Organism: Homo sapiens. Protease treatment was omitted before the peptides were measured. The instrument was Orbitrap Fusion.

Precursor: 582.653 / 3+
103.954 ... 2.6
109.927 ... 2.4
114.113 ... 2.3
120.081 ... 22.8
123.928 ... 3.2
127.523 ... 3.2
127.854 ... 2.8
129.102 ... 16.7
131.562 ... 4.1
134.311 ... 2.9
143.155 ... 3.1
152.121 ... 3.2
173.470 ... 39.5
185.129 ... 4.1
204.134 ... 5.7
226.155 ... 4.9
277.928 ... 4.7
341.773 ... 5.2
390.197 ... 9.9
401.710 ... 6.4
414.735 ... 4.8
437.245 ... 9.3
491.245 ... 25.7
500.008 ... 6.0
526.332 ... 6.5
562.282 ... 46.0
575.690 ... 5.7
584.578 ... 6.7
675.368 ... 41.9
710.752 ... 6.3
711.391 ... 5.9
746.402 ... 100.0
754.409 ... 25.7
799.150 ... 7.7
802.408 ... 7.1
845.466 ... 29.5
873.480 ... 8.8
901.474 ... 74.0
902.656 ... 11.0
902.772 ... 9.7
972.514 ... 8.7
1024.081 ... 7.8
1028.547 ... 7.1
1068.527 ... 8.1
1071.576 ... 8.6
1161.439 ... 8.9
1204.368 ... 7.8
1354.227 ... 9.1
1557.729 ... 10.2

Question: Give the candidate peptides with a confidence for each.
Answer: VPKTVDNFVALATGEKG 0.99

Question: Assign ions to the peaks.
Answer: 120.081 (Imm-F), 185.129 (int AL), 204.134 (y2), 226.155 (int PK), 390.197 (y4), 491.245 (y5), 562.282 (y6), 675.368 (y7), 746.402 (y8), 754.409 (b7), 845.466 (y9), 873.480 (a8), 901.474 (b8), 1071.576 (b10)

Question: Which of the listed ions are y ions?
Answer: y2, y4, y5, y6, y7, y8 and y9.

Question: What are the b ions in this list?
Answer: b7, b8 and b10.

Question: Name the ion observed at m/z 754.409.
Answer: For m/z 754.409, the assignment is b7: the first 7 residues (VPKTVDN), charge 1+.

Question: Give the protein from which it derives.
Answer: Peptidyl-prolyl cis-trans isomerase B (PPIB, P23284), residues 69 to 85.